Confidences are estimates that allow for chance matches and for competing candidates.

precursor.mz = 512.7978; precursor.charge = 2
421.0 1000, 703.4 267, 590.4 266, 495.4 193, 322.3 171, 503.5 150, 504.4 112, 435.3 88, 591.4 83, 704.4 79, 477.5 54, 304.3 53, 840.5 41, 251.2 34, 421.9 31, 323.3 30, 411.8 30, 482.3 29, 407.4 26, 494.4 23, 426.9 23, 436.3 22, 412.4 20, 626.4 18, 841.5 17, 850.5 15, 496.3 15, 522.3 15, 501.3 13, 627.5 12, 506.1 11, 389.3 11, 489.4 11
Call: ALHLSNTLR, 0.99
Modifications: none; Molecular formula: C44H77N15O13; Theoretical neutral mass: 1023.5825 Da; Mass error: -1.4 ppm; Explained intensity: 76%; Backbone bonds with an ion: 7 of 8; Measured neutral mass: 1023.581 Da; Residues the ladder does not order: T7-L8
Annotated peaks: 304.3 = b3-18; 322.3 = b3; 389.3 = y3; 407.4 = a4; 411.8 = y7-18(2+); 421.0 = y7(2+); 435.3 = b4; 436.3 = b4 13C; 477.5 = y8(2+); 494.4 = a5; 522.3 = b5; 590.4 = y5; 591.4 = y5 13C; 703.4 = y6; 704.4 = y6 13C; 840.5 = y7; 841.5 = y7 13C; 850.5 = b8

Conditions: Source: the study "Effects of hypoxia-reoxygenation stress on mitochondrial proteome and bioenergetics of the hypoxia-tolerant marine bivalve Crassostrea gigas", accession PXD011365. Species sampled: Magallana gigas. The sample: material: gill mitochondria; extract: phosphoprotein-enriched mitochondrial proteins. The protease here was trypsin. Fragments were measured at unit resolution, so match them within 0.5 m/z.